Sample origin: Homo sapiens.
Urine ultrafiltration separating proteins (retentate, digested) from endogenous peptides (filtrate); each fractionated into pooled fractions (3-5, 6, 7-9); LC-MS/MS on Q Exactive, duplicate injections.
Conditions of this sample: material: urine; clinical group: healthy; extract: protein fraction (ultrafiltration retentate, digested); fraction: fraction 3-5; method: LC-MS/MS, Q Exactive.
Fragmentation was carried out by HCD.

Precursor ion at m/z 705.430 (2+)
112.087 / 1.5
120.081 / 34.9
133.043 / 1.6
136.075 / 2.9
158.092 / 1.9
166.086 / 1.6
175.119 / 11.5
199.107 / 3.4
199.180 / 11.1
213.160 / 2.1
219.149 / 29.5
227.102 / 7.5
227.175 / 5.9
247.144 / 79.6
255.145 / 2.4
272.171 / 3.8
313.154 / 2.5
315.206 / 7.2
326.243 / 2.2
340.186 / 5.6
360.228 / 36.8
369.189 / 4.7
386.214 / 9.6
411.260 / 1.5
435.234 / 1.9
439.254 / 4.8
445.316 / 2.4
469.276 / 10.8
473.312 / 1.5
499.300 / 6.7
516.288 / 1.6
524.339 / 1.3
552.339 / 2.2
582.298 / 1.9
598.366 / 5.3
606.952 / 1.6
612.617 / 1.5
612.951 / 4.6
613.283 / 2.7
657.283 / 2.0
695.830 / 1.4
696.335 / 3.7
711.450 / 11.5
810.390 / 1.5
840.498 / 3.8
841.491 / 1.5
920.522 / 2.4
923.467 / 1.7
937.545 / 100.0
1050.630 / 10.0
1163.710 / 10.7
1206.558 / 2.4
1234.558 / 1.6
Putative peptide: FVIIPELVLPNR
How sure: 95%
Chemical formula: C68H112N16O16 | Share of listed intensity explained: 88% | Backbone bonds with an ion: 9 of 11 | Measured neutral mass: 1408.845 Da
Ion assignments: {"112.087": "immonium R-NH3", "120.081": "immonium F", "158.092": "y1-NH3", "175.119": "y1", "199.107": "int PE-CO", "199.180": "int II-CO", "213.160": "int VI", "219.149": "a2", "227.102": "int PE", "227.175": "int II", "247.144": "b2", "326.243": "int VII", "340.186": "int IPE", "360.228": "b3", "369.189": "y3-NH3", "386.214": "y3", "439.254": "int PELV", "445.316": "a4", "469.276": "y8 2+", "473.312": "b4", "499.300": "y4", "552.339": "int PELVL", "598.366": "y5", "711.450": "y6", "840.498": "y7", "920.522": "y8-NH3", "937.545": "y8", "1050.630": "y9", "1163.710": "y10"}